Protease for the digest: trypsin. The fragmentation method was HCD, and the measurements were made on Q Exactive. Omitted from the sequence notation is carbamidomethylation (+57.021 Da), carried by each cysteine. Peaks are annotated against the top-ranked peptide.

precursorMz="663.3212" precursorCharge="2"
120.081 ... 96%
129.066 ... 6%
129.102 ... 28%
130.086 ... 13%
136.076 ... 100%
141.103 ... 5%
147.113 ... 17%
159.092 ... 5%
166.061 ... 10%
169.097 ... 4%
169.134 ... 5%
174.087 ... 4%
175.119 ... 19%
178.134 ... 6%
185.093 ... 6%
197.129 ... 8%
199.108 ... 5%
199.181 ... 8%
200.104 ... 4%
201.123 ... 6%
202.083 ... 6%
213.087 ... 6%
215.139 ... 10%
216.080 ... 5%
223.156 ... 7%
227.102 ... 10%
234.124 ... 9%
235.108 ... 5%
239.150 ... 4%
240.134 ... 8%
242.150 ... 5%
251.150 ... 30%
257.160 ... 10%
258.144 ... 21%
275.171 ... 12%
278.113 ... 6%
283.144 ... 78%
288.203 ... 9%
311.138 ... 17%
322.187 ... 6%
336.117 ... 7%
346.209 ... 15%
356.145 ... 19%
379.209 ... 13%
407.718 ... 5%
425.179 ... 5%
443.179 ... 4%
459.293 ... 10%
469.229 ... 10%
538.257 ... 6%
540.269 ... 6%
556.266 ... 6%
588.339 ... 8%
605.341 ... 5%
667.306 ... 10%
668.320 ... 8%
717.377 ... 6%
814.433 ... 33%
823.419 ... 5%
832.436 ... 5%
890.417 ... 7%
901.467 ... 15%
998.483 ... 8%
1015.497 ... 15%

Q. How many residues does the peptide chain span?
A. The peptide is 11 residues long.

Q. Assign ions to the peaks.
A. 120.08 (imm(F)), 129.10 (y1-H2O), 130.09 (y1-NH3), 136.08 (imm(Y)), 147.11 (y1), 174.09 (int NS-CO), 185.09 (int SP), 199.11 (int PE-CO), 200.10 (int AQ), 202.08 (int NS), 227.10 (int PE), 257.16 (y2-H2O), 258.14 (y2-NH3), 275.17 (y2), 278.11 (int YN), 283.14 (a2), 311.14 (b2), 346.21 (y3), 356.15 (int PEE), 407.72 (y7²⁺), 425.18 (b3), 443.18 (int SPEE), 459.29 (y4), 469.23 (int PEEL), 540.27 (int PEELA), 588.34 (y5), 668.32 (int PEELAQ), 717.38 (y6), 814.43 (y7), 901.47 (y8), 998.48 (y9-NH3), 1015.50 (y9)

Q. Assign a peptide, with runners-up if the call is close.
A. {"FYNSPEELAQK": "very high"}

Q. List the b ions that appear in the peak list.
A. b2 and b3.